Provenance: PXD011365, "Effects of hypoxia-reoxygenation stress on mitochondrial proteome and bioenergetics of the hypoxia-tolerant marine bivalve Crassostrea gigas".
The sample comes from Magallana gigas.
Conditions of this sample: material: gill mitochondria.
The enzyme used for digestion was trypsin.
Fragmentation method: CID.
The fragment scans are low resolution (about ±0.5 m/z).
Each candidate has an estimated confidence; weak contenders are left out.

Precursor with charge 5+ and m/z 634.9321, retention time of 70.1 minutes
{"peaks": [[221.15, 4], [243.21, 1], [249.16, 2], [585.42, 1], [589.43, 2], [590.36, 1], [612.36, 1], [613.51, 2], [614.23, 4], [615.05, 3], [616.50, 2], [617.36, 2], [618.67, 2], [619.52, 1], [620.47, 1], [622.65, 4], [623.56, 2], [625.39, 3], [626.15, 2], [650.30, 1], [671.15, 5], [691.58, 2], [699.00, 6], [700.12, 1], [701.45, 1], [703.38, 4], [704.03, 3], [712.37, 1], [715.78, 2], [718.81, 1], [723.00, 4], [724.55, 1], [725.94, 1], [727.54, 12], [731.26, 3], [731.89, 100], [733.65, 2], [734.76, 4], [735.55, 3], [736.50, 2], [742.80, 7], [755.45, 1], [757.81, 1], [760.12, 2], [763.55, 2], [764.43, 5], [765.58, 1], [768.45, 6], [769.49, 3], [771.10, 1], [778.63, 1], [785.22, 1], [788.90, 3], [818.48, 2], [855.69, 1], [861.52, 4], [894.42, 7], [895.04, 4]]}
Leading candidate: TFNQVEVKPEM[+15.9949]IGHYLGEFSITYKPVK, highly likely
PTMs: oxidation on M11 | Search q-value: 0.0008 | Neutral mass: 3169.624 Da | Order not shown by the fragments: T1-F2, N3-K27
Annotation: 249.16 (b2); 221.15 (a2)